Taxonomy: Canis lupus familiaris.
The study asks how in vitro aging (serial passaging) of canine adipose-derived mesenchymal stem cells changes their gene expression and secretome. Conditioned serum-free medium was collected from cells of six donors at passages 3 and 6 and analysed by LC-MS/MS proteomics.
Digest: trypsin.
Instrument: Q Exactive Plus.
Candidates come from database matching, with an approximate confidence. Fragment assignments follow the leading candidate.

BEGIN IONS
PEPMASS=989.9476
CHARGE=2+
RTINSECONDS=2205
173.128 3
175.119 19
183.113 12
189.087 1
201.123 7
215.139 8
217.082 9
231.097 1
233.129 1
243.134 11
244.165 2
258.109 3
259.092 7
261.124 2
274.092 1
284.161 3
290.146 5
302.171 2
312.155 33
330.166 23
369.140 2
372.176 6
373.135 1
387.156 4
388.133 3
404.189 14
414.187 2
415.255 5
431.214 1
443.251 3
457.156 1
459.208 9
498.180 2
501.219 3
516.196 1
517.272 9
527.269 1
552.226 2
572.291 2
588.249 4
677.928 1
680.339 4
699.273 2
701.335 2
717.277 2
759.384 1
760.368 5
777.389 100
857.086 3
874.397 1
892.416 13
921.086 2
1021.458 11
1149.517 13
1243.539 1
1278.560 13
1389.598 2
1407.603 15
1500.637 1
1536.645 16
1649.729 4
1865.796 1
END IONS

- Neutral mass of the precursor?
  1977.881 Da, which is the difference m/z − 1.00728 multiplied by 2.

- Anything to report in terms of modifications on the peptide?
  No, there is none to report.

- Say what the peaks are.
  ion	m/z
y1 +R	175.119
y2 +D	290.146
y3 +N	404.189
y4 +L	517.272
y5 +Y	680.339
y6 +P	777.389
y7 +D	892.416
y8 +E	1021.458
y9 +Q	1149.517
y10 +E	1278.560
y11 +E	1407.603
y12 +E	1536.645
y13 +I	1649.729
y15 +SE	1865.796
b2 +IS	201.123
b3 +E	330.166
b4 +I	443.251
b5 +E	572.291
b6 +E	701.335
y6-H2O	759.384
y6-NH3	760.368
y7-H2O	874.397
y11-H2O	1389.598
b2-H2O	183.113
b3-H2O	312.155
a2	173.128
a3	302.171
a4	415.255
int. SE-CO	189.087
int. EI-CO	215.139
int. SE	217.082
int. EE-CO	231.097
int. PY-CO	233.129
int. EI	243.134
int. EQ	258.109
int. EE	259.092
int. PY	261.124
int. EIE	372.176
int. QED	373.135
int. EEE	388.133
int. SEIE	459.208
int. EIEE	501.219
int. EEEQ	516.196

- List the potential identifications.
  ISEIEEEQEDPYLNDR
Estimated probability: 99%

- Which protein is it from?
  Fibulin-1 (FBLN1, A0A8P0P8W2), residues 223 to 238.

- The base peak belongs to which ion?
  At m/z 777.389 the ion is y6, which denotes the last 6 residues (PYLNDR), charge 1+.

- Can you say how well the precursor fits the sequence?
  Error in ppm: +0.2 (calculated m/z 989.9474).